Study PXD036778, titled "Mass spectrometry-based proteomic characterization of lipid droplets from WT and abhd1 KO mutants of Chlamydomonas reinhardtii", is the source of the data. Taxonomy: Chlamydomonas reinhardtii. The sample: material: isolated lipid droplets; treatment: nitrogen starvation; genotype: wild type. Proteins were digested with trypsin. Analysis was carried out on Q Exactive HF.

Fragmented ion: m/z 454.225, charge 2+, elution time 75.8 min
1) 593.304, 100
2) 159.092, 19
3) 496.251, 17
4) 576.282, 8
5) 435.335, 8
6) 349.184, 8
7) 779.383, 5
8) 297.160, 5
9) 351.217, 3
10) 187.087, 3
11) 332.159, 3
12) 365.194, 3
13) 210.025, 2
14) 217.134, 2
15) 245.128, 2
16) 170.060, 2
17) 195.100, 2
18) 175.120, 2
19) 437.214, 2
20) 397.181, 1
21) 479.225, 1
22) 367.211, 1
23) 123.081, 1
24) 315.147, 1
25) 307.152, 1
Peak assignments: 175.120 [y1+ +R], 349.184 [y3+ +SS], 496.251 [y4+ +F], 593.304 [y5+ +P], 297.160 [y5++], 779.383 [y6+ +W], 315.147 [b3+ +GAW], 245.128 [y2-NH3+], 332.159 [y3-NH3+], 479.225 [y4-NH3+], 576.282 [y5-NH3+], 159.092 [Imm-W]
ID: GAWPFSSR
Confidence: very high
Calculated mass: 906.4348 Da; Intensity explained: 84%; Taxon: Chlamydomonas reinhardtii; Precursor neutral mass: 906.435 Da